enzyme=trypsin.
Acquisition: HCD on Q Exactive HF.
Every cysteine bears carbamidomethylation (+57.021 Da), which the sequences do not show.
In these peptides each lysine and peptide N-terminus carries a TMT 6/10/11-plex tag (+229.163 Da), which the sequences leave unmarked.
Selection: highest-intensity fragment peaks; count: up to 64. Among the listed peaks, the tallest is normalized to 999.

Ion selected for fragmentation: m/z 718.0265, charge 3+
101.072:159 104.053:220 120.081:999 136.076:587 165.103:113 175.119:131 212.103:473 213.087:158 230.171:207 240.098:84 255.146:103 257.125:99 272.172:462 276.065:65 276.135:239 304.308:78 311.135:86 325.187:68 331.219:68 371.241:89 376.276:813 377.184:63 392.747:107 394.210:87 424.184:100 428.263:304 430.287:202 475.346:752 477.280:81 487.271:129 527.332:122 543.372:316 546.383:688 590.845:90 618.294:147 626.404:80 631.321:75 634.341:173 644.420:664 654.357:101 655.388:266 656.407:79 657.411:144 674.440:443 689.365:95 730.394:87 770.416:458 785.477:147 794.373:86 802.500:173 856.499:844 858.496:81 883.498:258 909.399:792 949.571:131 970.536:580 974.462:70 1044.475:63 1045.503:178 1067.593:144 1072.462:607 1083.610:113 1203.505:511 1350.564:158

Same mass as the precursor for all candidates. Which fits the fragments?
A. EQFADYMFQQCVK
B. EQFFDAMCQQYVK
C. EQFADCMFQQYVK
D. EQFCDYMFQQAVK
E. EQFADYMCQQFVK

Best fit: D
Totals of matched b and y ions: 4 for A, 4 for B, 4 for C, 13 for D and 4 for E.

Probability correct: 99%
Interpreted peaks: Imm-F 120.081; y1 376.276; b5 909.399; y2 475.346; y3 546.383; b6 1072.462; Imm-Y 136.076; b7 1203.505; y4 674.440; internal QF 276.135; Imm-M 104.053; cleaved tag 230.171; b3 634.341; y5 802.500; Imm-Q 101.072; b8 1350.564; y5-NH3 785.477; y4-NH3 657.411; y6 949.571; b2 487.271; internal QQ 257.125; b4 794.373; a1 331.219; internal CD 276.065; a6 1044.475
Probable co-eluting peptide: TVITPDPNLSIDQVGVPR [z=3] - y1 175.119; y2 272.172; y3 371.241; y4 428.263; b2 430.287; y5 527.332; b3 543.372; b4 644.420; y6 655.388; y7 770.416; b6 856.499; y8 883.498; y9 970.536; b8 1067.593; y10 1083.610